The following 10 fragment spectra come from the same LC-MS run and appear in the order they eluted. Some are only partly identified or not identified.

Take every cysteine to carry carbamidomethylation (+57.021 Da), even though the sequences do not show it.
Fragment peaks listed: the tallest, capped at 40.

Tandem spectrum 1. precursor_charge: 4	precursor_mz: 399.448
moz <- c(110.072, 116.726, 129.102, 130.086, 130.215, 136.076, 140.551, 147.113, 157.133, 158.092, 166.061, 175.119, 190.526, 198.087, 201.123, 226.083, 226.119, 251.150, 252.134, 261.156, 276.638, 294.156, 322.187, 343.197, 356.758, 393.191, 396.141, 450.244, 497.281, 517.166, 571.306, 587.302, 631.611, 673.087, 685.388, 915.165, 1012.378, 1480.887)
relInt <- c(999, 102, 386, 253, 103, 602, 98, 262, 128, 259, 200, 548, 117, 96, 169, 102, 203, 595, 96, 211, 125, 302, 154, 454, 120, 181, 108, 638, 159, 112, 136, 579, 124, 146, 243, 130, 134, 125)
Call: LHTEGDNQLHQFR
Confidence: 90%
PTMs: none
Elemental formula: C68H103N23O22
Calculated monoisotopic mass: 1593.7648 Da
Backbone bonds with an ion: 5 of 12
Taxon: Sparus aurata
Measured neutral mass: 1593.763 Da
Annotated peaks: 175.12 = y1 | 322.19 = y2 | 450.24 = y3 | 587.30 = y4 | 294.16 = y4++ | 251.15 = b2 | 158.09 = y1-NH3 | 110.07 = imm(H)

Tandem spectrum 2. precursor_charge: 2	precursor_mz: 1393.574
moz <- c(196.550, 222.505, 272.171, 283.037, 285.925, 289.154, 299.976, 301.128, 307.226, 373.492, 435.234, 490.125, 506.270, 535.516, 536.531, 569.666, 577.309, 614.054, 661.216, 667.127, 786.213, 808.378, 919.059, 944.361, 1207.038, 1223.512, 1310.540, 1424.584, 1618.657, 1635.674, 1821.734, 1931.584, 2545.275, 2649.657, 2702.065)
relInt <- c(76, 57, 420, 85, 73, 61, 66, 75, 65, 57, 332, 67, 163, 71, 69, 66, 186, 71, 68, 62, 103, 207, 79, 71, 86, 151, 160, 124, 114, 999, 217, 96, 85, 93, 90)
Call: LSEGYWNDGEPNNSGNEDCAAAYPR
Confidence: 90%
PTMs: only the fixed ones
Elemental formula: C116H164N34O45S
Calculated monoisotopic mass: 2785.1311 Da
Backbone bonds with an ion: 10 of 24
Taxon: Sparus aurata
Measured neutral mass: 2785.133 Da
Annotated peaks: 272.17 = y2 | 435.23 = y3 | 506.27 = y4 | 577.31 = y5 | 808.38 = y7 | 1223.51 = y11 | 1310.54 = y12 | 1424.58 = y13 | 1635.67 = y15 | 1821.73 = y17 | 1618.66 = y15-NH3 | 301.13 = internal WN

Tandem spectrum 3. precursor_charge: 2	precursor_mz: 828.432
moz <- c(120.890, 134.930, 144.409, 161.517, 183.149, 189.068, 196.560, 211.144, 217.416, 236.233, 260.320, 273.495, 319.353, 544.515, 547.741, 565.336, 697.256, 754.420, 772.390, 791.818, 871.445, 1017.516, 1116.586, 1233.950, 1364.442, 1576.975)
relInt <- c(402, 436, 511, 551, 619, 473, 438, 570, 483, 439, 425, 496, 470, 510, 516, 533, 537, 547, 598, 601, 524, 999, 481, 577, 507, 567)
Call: LPGSGGAVVGLCLDNAR
Confidence: 60%
Not ruled out: something else (confidence 40%)
Measured neutral mass: 1654.849 Da
Annotated peaks: 1017.52 = y9 | 1116.59 = y10 | 211.14 = b2 | 183.15 = a2

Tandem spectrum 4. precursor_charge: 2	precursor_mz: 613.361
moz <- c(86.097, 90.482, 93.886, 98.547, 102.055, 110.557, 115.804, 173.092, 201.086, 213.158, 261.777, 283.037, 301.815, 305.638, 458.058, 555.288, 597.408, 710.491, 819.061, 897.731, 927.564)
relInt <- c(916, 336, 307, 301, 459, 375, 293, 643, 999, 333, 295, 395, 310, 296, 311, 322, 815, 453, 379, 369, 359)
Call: AEVSELPVIIR
Confidence: 90%
PTMs: none
Elemental formula: C55H96N14O17
Calculated monoisotopic mass: 1224.7078 Da
Backbone bonds with an ion: 3 of 10
Taxon: Sparus aurata
Measured neutral mass: 1224.707 Da
Annotated peaks: 597.41 = y5 | 710.49 = y6 | 201.09 = b2 | 173.09 = a2 | 213.16 = internal VI | 86.10 = imm(L/I) | 102.06 = imm(E)

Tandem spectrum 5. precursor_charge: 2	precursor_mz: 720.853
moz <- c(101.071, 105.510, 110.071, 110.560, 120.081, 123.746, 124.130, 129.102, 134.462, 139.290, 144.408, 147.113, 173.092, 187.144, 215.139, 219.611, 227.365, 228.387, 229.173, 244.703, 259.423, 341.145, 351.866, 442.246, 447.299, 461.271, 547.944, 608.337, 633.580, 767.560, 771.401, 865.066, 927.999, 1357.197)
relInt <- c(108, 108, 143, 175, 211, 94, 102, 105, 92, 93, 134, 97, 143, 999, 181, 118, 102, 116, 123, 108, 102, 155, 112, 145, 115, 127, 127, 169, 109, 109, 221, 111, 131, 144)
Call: TLDPNEYFNLSK
Confidence: 90%
PTMs: none
Elemental formula: C65H97N15O22
Calculated monoisotopic mass: 1439.6933 Da
Backbone bonds with an ion: 5 of 11
Taxon: Sparus aurata
Measured neutral mass: 1439.691 Da
Annotated peaks: 147.11 = y1 | 461.27 = y4 | 608.34 = y5 | 771.40 = y6 | 215.14 = b2 | 129.10 = y1-H2O | 187.14 = a2 | 341.15 = internal PNE | 120.08 = imm(F)

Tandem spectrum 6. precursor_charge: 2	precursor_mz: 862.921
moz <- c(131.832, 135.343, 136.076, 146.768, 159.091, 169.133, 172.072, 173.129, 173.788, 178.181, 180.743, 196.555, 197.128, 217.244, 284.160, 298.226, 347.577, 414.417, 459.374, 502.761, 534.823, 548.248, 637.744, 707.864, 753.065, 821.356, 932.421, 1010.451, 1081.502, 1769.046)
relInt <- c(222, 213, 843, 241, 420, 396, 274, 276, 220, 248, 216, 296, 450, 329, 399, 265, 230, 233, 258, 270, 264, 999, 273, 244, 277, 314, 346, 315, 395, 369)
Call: NGYPVIATDVFPGSCK
Confidence: 90%
PTMs: only the fixed ones
Elemental formula: C77H117N19O24S
Calculated monoisotopic mass: 1723.8240 Da
Backbone bonds with an ion: 4 of 15
Taxon: Sparus aurata
Measured neutral mass: 1723.827 Da
Annotated peaks: 548.25 = y5 | 1010.45 = y9 | 1081.50 = y10 | 172.07 = b2 | 136.08 = imm(Y)

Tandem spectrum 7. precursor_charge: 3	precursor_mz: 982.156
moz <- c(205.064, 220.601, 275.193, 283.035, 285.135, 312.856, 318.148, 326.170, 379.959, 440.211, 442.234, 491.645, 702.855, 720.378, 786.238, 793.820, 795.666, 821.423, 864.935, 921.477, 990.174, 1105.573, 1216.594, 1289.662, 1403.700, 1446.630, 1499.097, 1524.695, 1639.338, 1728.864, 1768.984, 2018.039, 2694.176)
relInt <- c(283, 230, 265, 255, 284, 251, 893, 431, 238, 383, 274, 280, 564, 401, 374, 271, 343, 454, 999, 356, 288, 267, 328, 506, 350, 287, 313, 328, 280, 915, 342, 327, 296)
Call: M(+15.99)GLSNQDEVLLPLDNPSGNITGTVCRK
Confidence: 90%
PTMs: oxidation on M1
Elemental formula: C122H206N36O44S2
Calculated monoisotopic mass: 2943.4430 Da
Backbone bonds with an ion: 9 of 26
Taxon: Sparus aurata
Measured neutral mass: 2943.446 Da
Annotated peaks: 720.38 = y6 | 821.42 = y7 | 1105.57 = y10 | 1289.66 = y12 | 1403.70 = y13 | 1728.86 = y16 | 864.94 = y16++ | 921.48 = y17++ | 205.06 = b2 | 318.15 = b3 | 1216.59 = b11 | 326.17 = internal PLD | 440.21 = internal PLDN

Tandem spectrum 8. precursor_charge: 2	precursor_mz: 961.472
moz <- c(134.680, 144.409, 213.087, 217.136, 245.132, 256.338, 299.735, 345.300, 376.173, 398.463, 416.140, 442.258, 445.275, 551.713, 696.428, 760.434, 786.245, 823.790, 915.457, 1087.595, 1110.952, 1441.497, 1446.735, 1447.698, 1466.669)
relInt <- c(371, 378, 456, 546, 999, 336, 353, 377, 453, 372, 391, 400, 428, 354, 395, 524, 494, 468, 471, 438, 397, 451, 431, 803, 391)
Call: IMMVACEQAQLMANLAK
Confidence: 90%
PTMs: only the fixed ones
Elemental formula: C80H140N22O24S4
Calculated monoisotopic mass: 1920.9294 Da
Backbone bonds with an ion: 6 of 16
Taxon: Sparus aurata
Measured neutral mass: 1920.929 Da
Annotated peaks: 445.28 = y4 | 760.43 = y7 | 1087.60 = y10 | 1447.70 = y13 | 245.13 = b2 | 376.17 = b3 | 217.14 = a2

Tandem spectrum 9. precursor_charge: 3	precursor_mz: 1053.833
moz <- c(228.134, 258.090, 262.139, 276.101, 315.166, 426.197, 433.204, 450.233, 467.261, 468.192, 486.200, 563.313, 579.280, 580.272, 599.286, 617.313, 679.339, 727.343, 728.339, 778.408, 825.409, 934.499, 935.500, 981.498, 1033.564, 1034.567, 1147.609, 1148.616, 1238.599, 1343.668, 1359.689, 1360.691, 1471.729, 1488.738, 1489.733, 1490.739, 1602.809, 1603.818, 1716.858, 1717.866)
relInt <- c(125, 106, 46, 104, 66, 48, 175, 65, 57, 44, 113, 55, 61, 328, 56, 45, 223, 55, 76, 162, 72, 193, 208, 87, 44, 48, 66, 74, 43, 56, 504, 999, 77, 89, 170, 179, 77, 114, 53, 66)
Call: QQMSAGSLRVDNIDVFCEQGVFDLSSTR
Confidence: 60%
Not ruled out: something else (confidence 40%)
Measured neutral mass: 3158.477 Da
Annotated peaks: 450.23 = y4 | 563.31 = y5 | 825.41 = y7 | 981.50 = y9 | 1238.60 = y11 | 433.20 = y4-NH3
Another precursor seems to contribute: GMSLNLEPDNVGVVVFGNDK [z=2] - 262.14 = y2 | 276.10 = b3 | 580.27 = y5 | 679.34 = y6 | 778.41 = y7 | 934.50 = y9 | 1033.56 = y10 | 1147.61 = y11 | 1359.69 = y13 | 1488.74 = y14

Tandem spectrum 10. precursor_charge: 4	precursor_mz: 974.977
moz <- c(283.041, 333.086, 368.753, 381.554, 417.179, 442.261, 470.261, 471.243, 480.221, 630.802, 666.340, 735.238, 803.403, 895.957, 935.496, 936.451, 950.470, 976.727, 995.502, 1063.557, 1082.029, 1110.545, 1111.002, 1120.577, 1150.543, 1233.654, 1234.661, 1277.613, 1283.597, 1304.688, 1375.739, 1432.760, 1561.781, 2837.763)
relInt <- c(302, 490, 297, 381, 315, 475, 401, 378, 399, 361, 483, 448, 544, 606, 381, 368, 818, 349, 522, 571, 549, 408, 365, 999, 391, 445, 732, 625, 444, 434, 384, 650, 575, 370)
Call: LLQDLEVNHVEVDACGDAQSAAEGAALGLFHYDQLK
Confidence: 90%
PTMs: only the fixed ones
Elemental formula: C169H262N46O58S
Calculated monoisotopic mass: 3895.8687 Da
Backbone bonds with an ion: 13 of 35
Taxon: Sparus aurata
Measured neutral mass: 3895.879 Da
Annotated peaks: 666.34 = y5 | 803.40 = y6 | 950.47 = y7 | 1063.56 = y8 | 1120.58 = y9 | 1233.65 = y10 | 1304.69 = y11 | 1375.74 = y12 | 1432.76 = y13 | 1561.78 = y14 | 895.96 = y17++ | 995.50 = y19++ | 470.26 = b4 | 333.09 = internal CGD | 480.22 = internal EVNH

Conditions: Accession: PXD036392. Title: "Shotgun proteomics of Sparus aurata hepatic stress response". Source species: Sparus aurata. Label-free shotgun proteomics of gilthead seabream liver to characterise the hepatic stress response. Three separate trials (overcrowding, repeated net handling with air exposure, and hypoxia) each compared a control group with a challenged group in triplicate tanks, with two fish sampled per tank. Recorded for this sample: material: liver; trial: net handling; time: 45 days. Proteolysis: trypsin. The measurements were made on Q Exactive.